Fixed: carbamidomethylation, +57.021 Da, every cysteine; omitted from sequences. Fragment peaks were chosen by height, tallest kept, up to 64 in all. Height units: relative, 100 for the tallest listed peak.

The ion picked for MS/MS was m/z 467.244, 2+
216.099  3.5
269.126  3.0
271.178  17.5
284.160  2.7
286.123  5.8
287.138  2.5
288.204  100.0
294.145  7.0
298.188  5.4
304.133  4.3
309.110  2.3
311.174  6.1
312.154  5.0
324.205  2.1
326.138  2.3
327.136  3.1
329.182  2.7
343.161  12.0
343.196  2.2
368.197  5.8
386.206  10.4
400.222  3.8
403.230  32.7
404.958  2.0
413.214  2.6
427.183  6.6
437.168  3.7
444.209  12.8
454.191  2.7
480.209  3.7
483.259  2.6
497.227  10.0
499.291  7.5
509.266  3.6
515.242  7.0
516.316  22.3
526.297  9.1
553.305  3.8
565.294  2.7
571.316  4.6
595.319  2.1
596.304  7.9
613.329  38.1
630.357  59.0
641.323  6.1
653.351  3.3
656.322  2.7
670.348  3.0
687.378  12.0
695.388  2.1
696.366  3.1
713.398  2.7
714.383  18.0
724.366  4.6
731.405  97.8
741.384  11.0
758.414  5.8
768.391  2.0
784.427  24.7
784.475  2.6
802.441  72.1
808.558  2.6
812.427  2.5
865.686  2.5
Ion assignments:
* 288.204 = y2
* 403.230 = y3
* 516.316 = y4
* 630.357 = y5
* 731.405 = y6
* 802.441 = y7
* 304.133 = b3
* 271.178 = y2-NH3
* 386.206 = y3-NH3
* 499.291 = y4-NH3
* 613.329 = y5-NH3
* 713.398 = y6-H2O
* 714.383 = y6-NH3
* 784.427 = y7-H2O
* 286.123 = b3-H2O
* 216.099 = int TN
* 311.174 = int TNL-H2O
* 329.182 = int TNL
* 343.161 = int NLD
* 400.222 = int ATNL
* 444.209 = int TNLD
What it could be: {"MATNLDIR": "99%"}
Intensity explained: 75%; Neutral mass: 932.473 Da; Residues whose order the peaks leave open: I7-R8

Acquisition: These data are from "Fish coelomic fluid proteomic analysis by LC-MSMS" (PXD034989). The enzyme used for digestion was trypsin. The experiment used timsTOF Pro as its mass spectrometer.